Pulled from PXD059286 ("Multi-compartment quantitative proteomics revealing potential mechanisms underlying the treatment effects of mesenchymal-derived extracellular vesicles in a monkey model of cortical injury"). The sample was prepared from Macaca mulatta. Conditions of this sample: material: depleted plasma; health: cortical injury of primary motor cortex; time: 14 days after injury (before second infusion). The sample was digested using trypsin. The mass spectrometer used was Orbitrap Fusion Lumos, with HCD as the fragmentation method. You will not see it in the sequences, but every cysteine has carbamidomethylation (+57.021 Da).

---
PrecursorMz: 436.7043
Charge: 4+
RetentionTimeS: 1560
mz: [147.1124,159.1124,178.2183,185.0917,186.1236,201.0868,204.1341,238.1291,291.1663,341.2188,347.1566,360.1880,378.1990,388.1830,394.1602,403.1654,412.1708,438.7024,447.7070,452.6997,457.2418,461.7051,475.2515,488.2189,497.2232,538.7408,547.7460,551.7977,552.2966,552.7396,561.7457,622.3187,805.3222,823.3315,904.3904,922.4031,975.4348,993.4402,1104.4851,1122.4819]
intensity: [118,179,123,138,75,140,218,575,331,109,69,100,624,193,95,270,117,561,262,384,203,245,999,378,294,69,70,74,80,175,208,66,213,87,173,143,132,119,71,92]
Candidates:
1) ETSSHHSGVAEFPSSGK (0.99)
Modifications: none
Chemical formula: C73H110N22O28
Calculated mass: 1742.7860 Da
Error: +1.2 ppm
Share of listed intensity explained: 77%
Cleavages seen: 9 of 16
Fragment assignments:
* 147.11 = y1
* 185.09 = internal PS
* 186.12 = y2-18
* 201.09 = internal AE
* 204.13 = y2
* 238.13 = y5^2
* 291.17 = y3
* 360.19 = y4-18
* 378.20 = y4
* 403.17 = b8-18^2
* 412.17 = b8^2
* 452.70 = b9-18^2
* 457.24 = y5-18
* 461.71 = b9^2
* 475.25 = y5
* 488.22 = b10-18^2
* 497.22 = b10^2
* 552.74 = b11-18^2
* 561.75 = b11^2
* 622.32 = y6
* 805.32 = b8-18
* 823.33 = b8
* 904.39 = b9-18
* 922.40 = b9
* 975.43 = b10-18
* 993.44 = b10
* 1122.48 = b11